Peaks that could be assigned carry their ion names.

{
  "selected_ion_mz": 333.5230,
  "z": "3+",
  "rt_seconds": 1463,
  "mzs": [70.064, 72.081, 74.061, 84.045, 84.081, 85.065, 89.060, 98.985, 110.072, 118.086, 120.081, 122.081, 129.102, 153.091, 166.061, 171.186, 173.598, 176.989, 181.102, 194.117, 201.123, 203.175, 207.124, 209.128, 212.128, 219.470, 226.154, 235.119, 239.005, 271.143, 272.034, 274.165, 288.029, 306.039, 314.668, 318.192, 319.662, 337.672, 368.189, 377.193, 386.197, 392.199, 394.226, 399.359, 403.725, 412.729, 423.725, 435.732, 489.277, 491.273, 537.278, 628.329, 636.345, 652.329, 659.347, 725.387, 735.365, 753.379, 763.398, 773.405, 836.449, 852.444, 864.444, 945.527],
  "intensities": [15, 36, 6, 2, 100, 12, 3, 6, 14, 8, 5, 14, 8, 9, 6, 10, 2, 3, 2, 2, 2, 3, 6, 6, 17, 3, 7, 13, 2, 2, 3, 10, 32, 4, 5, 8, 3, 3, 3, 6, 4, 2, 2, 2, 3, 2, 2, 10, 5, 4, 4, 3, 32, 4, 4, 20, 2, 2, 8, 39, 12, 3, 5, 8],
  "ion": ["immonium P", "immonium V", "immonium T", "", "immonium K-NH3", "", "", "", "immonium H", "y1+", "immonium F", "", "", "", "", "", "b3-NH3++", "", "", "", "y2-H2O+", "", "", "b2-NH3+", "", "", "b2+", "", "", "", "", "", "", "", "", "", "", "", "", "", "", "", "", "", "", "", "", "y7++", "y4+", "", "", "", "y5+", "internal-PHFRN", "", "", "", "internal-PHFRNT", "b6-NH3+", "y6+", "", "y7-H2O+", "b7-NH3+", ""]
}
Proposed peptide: KPHFRNTV
Conf.: 0.99
PTMs: none; Molecular formula: C45H71N15O11; Calculated monoisotopic mass: 997.5457 Da; Mass error: +1.4 ppm; Intensity explained: 53%; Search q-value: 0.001; Precursor neutral mass: 997.547 Da; Residues whose order the peaks leave open: R5-T7

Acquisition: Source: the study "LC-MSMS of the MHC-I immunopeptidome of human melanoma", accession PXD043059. Taxon: Homo sapiens. Conditions of this sample: extract: MHC class I immunoprecipitated peptides. There was no protease digestion in this experiment. What were the spectra measured on? orbitrap.